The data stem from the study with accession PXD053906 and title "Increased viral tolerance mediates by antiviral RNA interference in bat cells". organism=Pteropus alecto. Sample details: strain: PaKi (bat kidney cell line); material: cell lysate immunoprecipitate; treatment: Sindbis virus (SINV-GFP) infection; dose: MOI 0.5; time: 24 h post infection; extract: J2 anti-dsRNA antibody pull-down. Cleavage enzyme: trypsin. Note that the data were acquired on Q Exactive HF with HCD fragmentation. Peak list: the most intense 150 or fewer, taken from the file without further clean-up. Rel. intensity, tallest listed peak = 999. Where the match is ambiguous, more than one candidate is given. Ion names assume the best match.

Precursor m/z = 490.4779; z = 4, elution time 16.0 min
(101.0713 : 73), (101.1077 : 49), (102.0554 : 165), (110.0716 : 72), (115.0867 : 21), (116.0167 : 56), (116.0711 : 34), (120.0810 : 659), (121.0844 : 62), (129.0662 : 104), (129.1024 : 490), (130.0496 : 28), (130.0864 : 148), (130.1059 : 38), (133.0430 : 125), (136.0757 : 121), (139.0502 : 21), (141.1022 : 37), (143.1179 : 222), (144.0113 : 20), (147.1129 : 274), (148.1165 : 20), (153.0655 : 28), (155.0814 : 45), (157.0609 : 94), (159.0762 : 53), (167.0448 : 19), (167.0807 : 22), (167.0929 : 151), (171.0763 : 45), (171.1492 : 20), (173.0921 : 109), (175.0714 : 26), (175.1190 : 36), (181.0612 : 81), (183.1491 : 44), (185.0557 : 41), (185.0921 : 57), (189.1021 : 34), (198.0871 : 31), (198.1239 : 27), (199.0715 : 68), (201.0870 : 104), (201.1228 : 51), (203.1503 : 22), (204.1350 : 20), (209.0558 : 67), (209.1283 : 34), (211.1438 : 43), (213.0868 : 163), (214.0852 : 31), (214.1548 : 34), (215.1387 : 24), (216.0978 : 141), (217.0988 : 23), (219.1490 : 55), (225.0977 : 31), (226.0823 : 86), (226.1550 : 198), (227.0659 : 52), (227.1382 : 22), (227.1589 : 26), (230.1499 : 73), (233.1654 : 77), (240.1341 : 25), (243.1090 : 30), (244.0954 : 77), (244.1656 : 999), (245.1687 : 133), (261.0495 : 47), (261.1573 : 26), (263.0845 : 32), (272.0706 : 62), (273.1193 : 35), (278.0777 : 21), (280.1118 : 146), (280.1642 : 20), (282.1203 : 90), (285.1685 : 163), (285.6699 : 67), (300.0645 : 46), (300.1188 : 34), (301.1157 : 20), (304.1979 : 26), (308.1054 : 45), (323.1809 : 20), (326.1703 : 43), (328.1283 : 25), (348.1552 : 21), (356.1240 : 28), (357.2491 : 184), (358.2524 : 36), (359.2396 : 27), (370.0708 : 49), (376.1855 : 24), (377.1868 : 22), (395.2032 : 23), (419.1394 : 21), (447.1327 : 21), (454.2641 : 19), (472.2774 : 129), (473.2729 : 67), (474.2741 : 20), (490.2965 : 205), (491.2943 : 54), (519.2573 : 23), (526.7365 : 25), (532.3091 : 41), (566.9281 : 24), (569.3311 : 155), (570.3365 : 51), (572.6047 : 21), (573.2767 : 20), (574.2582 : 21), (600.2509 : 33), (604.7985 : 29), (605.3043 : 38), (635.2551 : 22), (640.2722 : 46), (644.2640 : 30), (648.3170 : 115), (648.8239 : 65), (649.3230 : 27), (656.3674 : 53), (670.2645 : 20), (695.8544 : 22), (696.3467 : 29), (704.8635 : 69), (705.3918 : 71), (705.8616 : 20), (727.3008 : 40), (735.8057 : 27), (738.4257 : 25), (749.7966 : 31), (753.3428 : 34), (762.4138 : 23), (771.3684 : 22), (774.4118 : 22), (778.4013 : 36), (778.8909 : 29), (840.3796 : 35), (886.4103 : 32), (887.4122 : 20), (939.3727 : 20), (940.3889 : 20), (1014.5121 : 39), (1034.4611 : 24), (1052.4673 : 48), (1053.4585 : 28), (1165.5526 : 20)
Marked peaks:
147.11	y1
244.17	y2
357.25	y3
472.28	y4
569.33	y5
285.17	y5++
656.37	y6
886.41	y8
1014.51	y9
604.80	y10++
648.32	y11++
704.86	y12++
778.40	y13++
519.26	y13+++
572.60	y14+++
244.10	b2
129.10	y1-H2O
130.09	y1-NH3
226.16	y2-H2O
227.14	y2-NH3
454.26	y4-H2O
695.85	y12-H2O++
696.35	y12-NH3++
226.08	b2-H2O
227.07	b2-NH3
735.81	b12-NH3++
216.10	a2
167.08	int. SP-H2O
183.15	int. LP-CO
185.09	int. SP
201.12	int. LS
211.14	int. LP
213.09	int. PD
280.11	int. C(cam)F-CO
282.12	int. SH(cam)
300.12	int. DSP
308.11	int. C(cam)F
323.18	int. H(cam)K
326.17	int. PDL
395.20	int. LSH(cam)
101.11	immonium K
102.06	immonium E
110.07	immonium H
120.08	immonium F
133.04	immonium C(cam)
121.08	immonium F iso1
130.11	y1-H2O iso1
148.12	y1 iso1
217.10	a2 iso1
227.16	y2-H2O iso1
245.17	y2 iso1
285.67	y5++ iso1
358.25	y3 iso1
570.34	y5 iso1
605.30	y10++ iso1
648.82	y11++ iso1
649.32	y11++ iso2
887.41	y8 iso1
Best match: NEC(cam)FLSH(cam)KDDSPDLPK
ID confidence: very likely
Elemental formula: C83H127N23O30S; Monoisotopic mass: 1957.8840 Da; Precursor mass error: -0.8 ppm; Backbone bonds with an ion: 13 of 15; Taxon: Bos taurus